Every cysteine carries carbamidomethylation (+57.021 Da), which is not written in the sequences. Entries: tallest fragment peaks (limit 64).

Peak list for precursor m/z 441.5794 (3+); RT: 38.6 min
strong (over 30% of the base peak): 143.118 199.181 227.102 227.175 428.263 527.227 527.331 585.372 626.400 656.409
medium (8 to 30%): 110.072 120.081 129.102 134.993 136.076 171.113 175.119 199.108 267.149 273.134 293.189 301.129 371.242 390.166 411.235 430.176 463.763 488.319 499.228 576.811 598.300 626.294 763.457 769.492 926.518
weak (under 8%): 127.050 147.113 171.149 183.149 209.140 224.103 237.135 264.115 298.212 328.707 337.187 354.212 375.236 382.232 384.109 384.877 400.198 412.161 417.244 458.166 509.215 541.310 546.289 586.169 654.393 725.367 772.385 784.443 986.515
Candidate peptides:
#1 GLPEYHVVGPVR (0.99)
Modified residues: none; Calculated mass: 1321.7143 Da; Mass error: +1.6 ppm; Bonds covered: 8 of 11; Source protein: A disintegrin and metalloproteinase with thrombospondin motifs 12 (ADAMTS12, P58397); Residues: 48-59; Organism: Homo sapiens; Precursor neutral mass: 1321.716 Da
Ions assigned:
a2: 143.118
y5: 527.331
y4: 428.263
y6: 626.400
internal PEYH: 527.227
internal PE: 227.102
y7: 763.457
y1: 175.119
imm. H: 110.072
y10++: 576.811
internal PEYHV: 626.294
internal YH: 301.129
internal PE-CO: 199.108
internal PEY: 390.166
b2: 171.113
y8: 926.518
imm. Y: 136.076
y3: 371.242
internal YH-CO: 273.134
y4-NH3: 411.235
y8++: 463.763
internal EYH: 430.176
internal YHV: 400.198
internal EYH-H2O: 412.161
internal HV-CO: 209.140
y10+++: 384.877
internal PEYHVV: 725.367
internal HV: 237.135
y3-NH3: 354.212
y7++: 382.232

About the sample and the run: The sample comes from Homo sapiens. Proteolysis: trypsin. Peptides were fragmented with HCD.